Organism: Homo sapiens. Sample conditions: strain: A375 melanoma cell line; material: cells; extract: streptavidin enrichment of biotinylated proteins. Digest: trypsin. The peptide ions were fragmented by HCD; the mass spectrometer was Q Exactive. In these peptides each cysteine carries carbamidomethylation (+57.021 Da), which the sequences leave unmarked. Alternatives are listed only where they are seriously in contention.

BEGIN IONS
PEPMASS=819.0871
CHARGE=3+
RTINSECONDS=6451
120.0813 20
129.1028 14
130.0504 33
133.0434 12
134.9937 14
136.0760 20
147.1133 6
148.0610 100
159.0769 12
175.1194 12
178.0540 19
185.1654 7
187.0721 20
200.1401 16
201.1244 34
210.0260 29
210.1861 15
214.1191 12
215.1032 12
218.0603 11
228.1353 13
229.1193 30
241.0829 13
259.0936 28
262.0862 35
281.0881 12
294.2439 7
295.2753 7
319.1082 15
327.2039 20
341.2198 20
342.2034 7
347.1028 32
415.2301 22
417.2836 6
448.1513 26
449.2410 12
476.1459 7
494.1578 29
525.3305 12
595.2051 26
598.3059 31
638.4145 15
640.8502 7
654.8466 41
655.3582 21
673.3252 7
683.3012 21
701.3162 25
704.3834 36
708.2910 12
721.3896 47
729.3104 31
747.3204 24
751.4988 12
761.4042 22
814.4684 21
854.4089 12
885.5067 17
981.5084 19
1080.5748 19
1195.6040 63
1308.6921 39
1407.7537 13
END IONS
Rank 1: DLLLHEPYVDLVNLLLTCGEE
P(correct): 99%
Calculated mass: 2454.2352 Da; Precursor error: +1.7 ppm; Explained intensity: 67%; Organism: Homo sapiens; Cleavage: one end was not made by the enzyme
Ion assignments: 148.0610 (y1); 1195.6040 (b10); 721.3896 (b6); 654.8466 (b11^2+); 1308.6921 (b11); 704.3834 (b12^2+); 262.0862 (int. TC); 201.1244 (a2); 130.0504 (y1-H2O); 347.1028 (int. CGE); 598.3059 (b10^2+); 229.1193 (b2); 494.1578 (y4); 259.0936 (y2-H2O); 448.1513 (int. TCGE); 595.2051 (y5); 761.4042 (b13^2+); 327.2039 (int. LVN); 187.0721 (int. GE); 341.2198 (int. NLL); 136.0760 (imm. Y); 981.5084 (b8); 1080.5748 (b9); 200.1401 (int. NL-CO); 319.1082 (int. TCG); 228.1353 (int. NL); 1407.7537 (b12); 133.0434 (imm. C(cam)); 159.0769 (int. GE-CO); 215.1032 (int. VD); 214.1191 (int. VN); 708.2910 (y6); 218.0603 (int. CG); 342.2034 (b3); 476.1459 (y4-H2O)